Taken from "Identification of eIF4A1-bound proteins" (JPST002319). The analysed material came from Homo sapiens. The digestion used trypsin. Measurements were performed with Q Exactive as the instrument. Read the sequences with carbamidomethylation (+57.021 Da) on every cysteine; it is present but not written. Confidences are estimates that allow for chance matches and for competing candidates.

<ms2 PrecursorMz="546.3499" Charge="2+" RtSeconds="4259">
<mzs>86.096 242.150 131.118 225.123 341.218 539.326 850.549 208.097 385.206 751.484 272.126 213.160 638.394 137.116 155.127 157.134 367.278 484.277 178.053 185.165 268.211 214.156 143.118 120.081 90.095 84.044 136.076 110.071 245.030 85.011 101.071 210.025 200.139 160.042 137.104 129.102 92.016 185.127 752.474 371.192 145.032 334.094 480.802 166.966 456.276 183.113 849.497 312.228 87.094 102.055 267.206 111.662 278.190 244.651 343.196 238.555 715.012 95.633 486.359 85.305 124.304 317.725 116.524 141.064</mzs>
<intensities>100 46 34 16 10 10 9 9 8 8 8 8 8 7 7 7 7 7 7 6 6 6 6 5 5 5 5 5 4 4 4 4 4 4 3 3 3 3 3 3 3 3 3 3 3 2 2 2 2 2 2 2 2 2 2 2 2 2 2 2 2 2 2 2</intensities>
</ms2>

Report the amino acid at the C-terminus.
Lysine, written K.

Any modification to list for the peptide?
Yes, specifically a heavy SILAC label on K10.

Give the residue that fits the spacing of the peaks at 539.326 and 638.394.
The peaks are 99.068 apart, matching valine (V) with residue mass 99.068.

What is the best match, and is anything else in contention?
#1 LQVLVGDVLK(+8) [99%]

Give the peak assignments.
84.044 [imm. Q-NH3], 86.096 [imm. L/I], 101.071 [imm. Q], 137.116 [y1-H2O], 155.127 [y1], 185.165 [int(VL-CO)], 213.160 [int(VL)], 214.156 [a2], 225.123 [b2-NH3], 242.150 [b2], 268.211 [y2], 272.126 [int(VGD)], 312.228 [int(VLV)], 341.218 [b3], 367.278 [y3], 371.192 [int(VGDV)], 385.206 [int(LVGD)], 480.802 [y9-H2O^2], 539.326 [y5], 638.394 [y6], 751.484 [y7], 850.549 [y8]

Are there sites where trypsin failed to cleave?
No site was missed.

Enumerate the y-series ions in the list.
y1, y2, y3, y5, y6, y7 and y8.